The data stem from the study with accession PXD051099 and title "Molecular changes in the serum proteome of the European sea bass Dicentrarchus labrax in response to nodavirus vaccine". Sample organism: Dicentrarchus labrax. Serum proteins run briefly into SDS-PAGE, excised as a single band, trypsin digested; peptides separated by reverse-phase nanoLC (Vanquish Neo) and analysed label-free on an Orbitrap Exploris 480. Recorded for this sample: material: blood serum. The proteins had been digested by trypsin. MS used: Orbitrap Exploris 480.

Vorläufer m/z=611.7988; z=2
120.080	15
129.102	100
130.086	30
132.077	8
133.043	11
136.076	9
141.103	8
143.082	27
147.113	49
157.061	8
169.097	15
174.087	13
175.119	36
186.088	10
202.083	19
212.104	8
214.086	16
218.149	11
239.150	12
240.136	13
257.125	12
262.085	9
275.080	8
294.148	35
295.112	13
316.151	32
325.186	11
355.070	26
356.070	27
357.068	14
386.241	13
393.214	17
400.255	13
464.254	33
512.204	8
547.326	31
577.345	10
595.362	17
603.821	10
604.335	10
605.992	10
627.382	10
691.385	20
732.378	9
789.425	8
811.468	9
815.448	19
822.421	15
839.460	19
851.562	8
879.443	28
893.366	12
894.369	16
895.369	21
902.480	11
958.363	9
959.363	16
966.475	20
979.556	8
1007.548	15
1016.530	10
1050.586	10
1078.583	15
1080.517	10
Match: AANSGMNIAVM(ox)K
Conf.: near certain
Theoretical neutral mass: 1221.5846 Da
Mass error: -1.3 ppm
Explained intensity: 41%
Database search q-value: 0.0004
Protein's organism: Dicentrarchus labrax
Measured neutral mass: 1221.583 Da
Stretches of unproven order: N7-I8
Fragment annotation: 147.113 (y1), 294.148 (y2), 393.214 (y3), 464.254 (y4), 691.385 (y6), 822.421 (y7), 879.443 (y8), 966.475 (y9), 1080.517 (y10), 143.082 (b2), 257.125 (b3), 129.102 (y1-H2O), 130.086 (y1-NH3), 400.255 (y4-CH4SO), 627.382 (y6-CH4SO), 815.448 (y8-CH4SO), 902.480 (y9-CH4SO)